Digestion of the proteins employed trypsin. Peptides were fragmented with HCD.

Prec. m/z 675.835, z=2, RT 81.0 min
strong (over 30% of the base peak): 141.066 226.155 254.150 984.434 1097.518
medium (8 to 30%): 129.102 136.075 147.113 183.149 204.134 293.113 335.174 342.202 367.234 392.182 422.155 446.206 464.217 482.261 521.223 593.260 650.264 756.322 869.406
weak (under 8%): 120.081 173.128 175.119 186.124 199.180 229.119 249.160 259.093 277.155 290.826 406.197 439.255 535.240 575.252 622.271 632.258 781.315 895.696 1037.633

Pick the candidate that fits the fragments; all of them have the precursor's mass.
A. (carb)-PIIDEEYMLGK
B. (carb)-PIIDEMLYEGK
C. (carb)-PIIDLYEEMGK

Select C ((carb)-PIIDLYEEMGK). For the b and y ions, the match counts are 9 for A, 9 for B and 13 for C.

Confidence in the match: high
Interpreted peaks: 147.113 y1 +K, 204.134 y2 +G, 335.174 y3 +M, 464.217 y4 +E, 593.260 y5 +E, 756.322 y6 +Y, 869.406 y7 +L, 984.434 y8 +D, 1097.518 y9 +I, 141.066 b1 +(carb)-P, 254.150 b2 +I, 367.234 b3 +I, 482.261 b4 +D, 129.102 y1-H2O, 186.124 y2-H2O, 446.206 y4-H2O, 575.252 y5-H2O, 226.155 a2, 229.119 int. ID, 249.160 int. LY-CO, 259.093 int. EE, 277.155 int. LY, 293.113 int. YE, 342.202 int. IID, 392.182 int. DLY, 406.197 int. LYE, 422.155 int. YEE, 521.223 int. DLYE, 535.240 int. LYEE, 136.075 Imm-Y